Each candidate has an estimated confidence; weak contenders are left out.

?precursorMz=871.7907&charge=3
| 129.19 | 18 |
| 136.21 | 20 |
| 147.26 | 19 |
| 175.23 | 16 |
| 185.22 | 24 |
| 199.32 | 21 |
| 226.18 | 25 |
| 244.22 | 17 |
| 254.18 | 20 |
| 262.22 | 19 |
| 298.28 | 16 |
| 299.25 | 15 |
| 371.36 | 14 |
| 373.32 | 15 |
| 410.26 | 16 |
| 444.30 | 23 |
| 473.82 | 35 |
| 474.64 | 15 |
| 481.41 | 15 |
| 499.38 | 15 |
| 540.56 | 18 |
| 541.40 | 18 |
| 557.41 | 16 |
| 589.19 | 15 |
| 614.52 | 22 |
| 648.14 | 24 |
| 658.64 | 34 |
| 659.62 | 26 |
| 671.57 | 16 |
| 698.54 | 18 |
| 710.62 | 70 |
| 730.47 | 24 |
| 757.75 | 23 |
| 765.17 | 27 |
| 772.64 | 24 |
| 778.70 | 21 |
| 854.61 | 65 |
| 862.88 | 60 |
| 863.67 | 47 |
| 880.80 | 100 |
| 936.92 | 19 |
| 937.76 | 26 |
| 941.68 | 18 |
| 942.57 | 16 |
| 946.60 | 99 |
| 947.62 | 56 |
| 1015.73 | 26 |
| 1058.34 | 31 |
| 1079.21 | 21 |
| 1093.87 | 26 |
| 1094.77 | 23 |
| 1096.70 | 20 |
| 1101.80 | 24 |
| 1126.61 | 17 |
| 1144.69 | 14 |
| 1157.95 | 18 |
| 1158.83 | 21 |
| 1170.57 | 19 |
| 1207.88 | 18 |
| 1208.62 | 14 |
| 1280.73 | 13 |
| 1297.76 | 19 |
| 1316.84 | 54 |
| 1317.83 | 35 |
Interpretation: EGLQANQLPQFAPSSVPASSTVEKK (fairly high, 90%)
PTMs: none
Formula: C114H185N31O39
Monoisotopic mass: 2612.3446 Da
Mass error: +2.2 ppm
Cleavages seen: 9 of 24
Matched peaks:
| 129.19 | 18 | = y1-H2O
| 136.21 | 20 | = none
| 147.26 | 19 | = y1
| 175.23 | 16 | = none
| 185.22 | 24 | = none
| 199.32 | 21 | = none
| 226.18 | 25 | = none
| 244.22 | 17 | = none
| 254.18 | 20 | = none
| 262.22 | 19 | = none
| 298.28 | 16 | = none
| 299.25 | 15 | = none
| 371.36 | 14 | = none
| 373.32 | 15 | = none
| 410.26 | 16 | = b4-H2O
| 444.30 | 23 | = none
| 473.82 | 35 | = y9^2
| 474.64 | 15 | = none
| 481.41 | 15 | = b5-H2O
| 499.38 | 15 | = b5
| 540.56 | 18 | = none
| 541.40 | 18 | = none
| 557.41 | 16 | = none
| 589.19 | 15 | = none
| 614.52 | 22 | = none
| 648.14 | 24 | = none
| 658.64 | 34 | = y13^2
| 659.62 | 26 | = none
| 671.57 | 16 | = none
| 698.54 | 18 | = none
| 710.62 | 70 | = none
| 730.47 | 24 | = none
| 757.75 | 23 | = none
| 765.17 | 27 | = none
| 772.64 | 24 | = none
| 778.70 | 21 | = y7
| 854.61 | 65 | = b8
| 862.88 | 60 | = none
| 863.67 | 47 | = none
| 880.80 | 100 | = y17^2
| 936.92 | 19 | = none
| 937.76 | 26 | = none
| 941.68 | 18 | = none
| 942.57 | 16 | = none
| 946.60 | 99 | = y9
| 947.62 | 56 | = y9+i
| 1015.73 | 26 | = none
| 1058.34 | 31 | = y20^2
| 1079.21 | 21 | = none
| 1093.87 | 26 | = y21^2
| 1094.77 | 23 | = none
| 1096.70 | 20 | = b22-H2O^2
| 1101.80 | 24 | = none
| 1126.61 | 17 | = none
| 1144.69 | 14 | = none
| 1157.95 | 18 | = y22^2
| 1158.83 | 21 | = none
| 1170.57 | 19 | = b23^2
| 1207.88 | 18 | = none
| 1208.62 | 14 | = b11-H2O
| 1280.73 | 13 | = none
| 1297.76 | 19 | = b12
| 1316.84 | 54 | = y13
| 1317.83 | 35 | = y13+i

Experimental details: The sample originates from Arabidopsis thaliana. Conditions of this sample: material: seedlings; time: 10 days old. The protease here was trypsin. Spectra were acquired on Orbitrap Fusion. Fragment m/z values are accurate only to about 0.5.